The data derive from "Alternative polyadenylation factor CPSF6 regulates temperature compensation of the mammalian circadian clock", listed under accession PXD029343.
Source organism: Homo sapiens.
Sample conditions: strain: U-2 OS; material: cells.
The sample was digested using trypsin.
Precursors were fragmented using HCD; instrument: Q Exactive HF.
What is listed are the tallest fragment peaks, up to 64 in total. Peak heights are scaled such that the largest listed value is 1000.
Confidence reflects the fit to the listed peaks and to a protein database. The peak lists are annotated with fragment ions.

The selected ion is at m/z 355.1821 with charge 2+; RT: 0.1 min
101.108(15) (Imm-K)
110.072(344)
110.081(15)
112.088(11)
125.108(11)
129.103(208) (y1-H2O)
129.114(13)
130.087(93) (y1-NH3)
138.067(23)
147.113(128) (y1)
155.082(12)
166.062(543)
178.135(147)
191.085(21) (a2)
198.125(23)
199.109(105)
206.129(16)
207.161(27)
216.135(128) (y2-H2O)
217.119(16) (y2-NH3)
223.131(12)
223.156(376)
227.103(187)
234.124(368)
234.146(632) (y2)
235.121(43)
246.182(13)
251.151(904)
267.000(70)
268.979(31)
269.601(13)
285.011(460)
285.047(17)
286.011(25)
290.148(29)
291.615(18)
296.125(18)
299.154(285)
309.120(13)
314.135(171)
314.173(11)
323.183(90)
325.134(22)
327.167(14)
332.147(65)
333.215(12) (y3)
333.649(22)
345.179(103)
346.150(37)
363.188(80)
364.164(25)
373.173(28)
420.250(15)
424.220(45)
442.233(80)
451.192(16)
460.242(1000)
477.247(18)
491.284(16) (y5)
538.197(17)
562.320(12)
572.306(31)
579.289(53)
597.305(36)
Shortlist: {"MSGTVSK": 0.55}